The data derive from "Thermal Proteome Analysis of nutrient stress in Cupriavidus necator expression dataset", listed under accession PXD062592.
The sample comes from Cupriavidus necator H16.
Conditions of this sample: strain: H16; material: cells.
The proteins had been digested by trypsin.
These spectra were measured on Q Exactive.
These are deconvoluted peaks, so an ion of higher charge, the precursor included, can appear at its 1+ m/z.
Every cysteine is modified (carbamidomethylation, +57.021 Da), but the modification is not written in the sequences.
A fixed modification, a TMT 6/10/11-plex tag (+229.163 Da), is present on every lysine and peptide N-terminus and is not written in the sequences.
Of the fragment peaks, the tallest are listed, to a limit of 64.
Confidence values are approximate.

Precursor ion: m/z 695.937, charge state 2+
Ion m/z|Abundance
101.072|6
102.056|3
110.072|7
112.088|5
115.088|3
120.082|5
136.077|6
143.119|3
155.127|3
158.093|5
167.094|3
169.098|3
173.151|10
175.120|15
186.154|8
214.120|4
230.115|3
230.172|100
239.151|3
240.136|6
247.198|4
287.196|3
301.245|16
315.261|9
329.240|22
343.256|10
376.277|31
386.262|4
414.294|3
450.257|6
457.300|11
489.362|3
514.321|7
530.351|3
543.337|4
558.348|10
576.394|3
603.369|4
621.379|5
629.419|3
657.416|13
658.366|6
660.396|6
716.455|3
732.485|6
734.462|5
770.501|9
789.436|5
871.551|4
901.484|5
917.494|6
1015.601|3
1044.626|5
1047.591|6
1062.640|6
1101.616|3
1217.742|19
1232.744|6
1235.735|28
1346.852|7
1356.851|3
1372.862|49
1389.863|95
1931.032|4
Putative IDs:
* VASATATALK (prob. 99%)
Explained intensity: 31%
Backbone bonds with an ion: 5 of 9
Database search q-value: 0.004
Protein match: Amino-acid acetyltransferase (argAB, Q0K982)
Position in protein: 242-251
Protein's organism: Cupriavidus necator
Precursor neutral mass: 1389.859 Da
Cleavage: one end was not made by the enzyme
Residues the ladder does not order: A2-A4, A6-A8
Ions assigned:
y(1) 376.277
y(2) 489.362
y(5) 732.485
y(9) 1062.640
b(1) 329.240
b(4) 558.348
b(9) 1015.601
y(9)-H2O 1044.626
a(1) 301.245
a(4) 530.351
whole tag 230.172